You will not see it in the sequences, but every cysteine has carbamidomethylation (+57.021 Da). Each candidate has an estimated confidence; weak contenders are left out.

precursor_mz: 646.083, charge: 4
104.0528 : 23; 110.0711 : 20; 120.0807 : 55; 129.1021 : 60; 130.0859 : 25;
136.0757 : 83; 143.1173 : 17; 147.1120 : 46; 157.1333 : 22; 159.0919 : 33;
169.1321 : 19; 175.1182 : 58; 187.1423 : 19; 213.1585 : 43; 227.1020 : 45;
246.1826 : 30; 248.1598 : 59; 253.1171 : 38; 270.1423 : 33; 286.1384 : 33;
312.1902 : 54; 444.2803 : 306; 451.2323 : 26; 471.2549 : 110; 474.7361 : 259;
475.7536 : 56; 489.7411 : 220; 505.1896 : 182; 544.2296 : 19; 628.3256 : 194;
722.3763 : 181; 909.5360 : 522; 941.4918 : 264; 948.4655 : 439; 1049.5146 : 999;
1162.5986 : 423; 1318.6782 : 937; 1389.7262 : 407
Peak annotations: y1 = 147.1120 | y2 = 248.1598 | y4 = 444.2803 | y6 = 722.3763 | y8 = 948.4655 | y8^2+ = 474.7361 | b2 = 213.1585 | b9^2+ = 489.7411 | b10 = 1049.5146 | b11 = 1162.5986 | b13 = 1318.6782 | b14 = 1389.7262 | y1-H2O = 129.1021 | y1-NH3 = 130.0859 | PE internal = 227.1020 | PEYD internal = 505.1896 | immonium M = 104.0528 | immonium H = 110.0711 | immonium Y = 136.0757
Proposed peptide: LVAYHEAGHALVGALMPEYDPVTK (prob. 0.90)
Mods: none | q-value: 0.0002 | Species: Chlamydomonas reinhardtii | Precursor neutral mass: 2580.303 Da

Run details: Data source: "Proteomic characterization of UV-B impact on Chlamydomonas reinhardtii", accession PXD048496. The biological source of the sample is Chlamydomonas reinhardtii. Sample conditions: material: cells, membrane-enriched pellet; treatment: UV-B; time: 16 h; medium: High Salt Medium. Enzyme: trypsin. Spectrometer: Q Exactive HF.